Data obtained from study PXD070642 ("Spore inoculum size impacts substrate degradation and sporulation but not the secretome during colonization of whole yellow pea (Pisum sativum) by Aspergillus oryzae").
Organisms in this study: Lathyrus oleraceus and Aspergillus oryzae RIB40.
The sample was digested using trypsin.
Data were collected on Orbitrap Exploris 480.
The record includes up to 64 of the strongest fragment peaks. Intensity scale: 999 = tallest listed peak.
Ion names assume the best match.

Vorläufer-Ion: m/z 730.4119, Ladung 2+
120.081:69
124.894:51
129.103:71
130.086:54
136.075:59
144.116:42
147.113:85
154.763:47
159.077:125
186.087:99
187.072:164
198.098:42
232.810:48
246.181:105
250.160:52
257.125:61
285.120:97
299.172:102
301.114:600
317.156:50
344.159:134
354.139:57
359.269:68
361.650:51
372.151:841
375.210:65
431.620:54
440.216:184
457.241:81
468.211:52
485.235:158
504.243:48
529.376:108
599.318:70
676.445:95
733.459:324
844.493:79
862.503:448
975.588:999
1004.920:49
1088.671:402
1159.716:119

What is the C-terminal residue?
That is lysine (K).

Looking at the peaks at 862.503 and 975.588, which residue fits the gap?
Measured gap 113.085 versus residue mass 113.084: a match to leucine or isoleucine (L/I).

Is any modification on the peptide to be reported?
No, nothing to report.

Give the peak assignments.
{"147.113": "y1 +K", "246.181": "y2 +V", "359.269": "y3 +L", "529.376": "y5 +GL", "676.445": "y6 +F", "733.459": "y7 +G", "862.503": "y8 +E", "975.588": "y9 +L", "1088.671": "y10 +I", "1159.716": "y11 +A", "187.072": "b2 +DA", "301.114": "b3 +N", "372.151": "b4 +A", "485.235": "b5 +I", "129.103": "y1-H2O", "130.086": "y1-NH3", "844.493": "y8-H2O", "354.139": "b4-H2O", "468.211": "b5-NH3", "159.077": "a2", "344.159": "a4", "457.241": "a5", "186.087": "AN internal", "257.125": "ANA internal", "299.172": "NAI internal", "120.081": "imm F"}

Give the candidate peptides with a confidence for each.
DANAILEGFGLLVK
Certainty: firm, 99%
Runners-up: n/a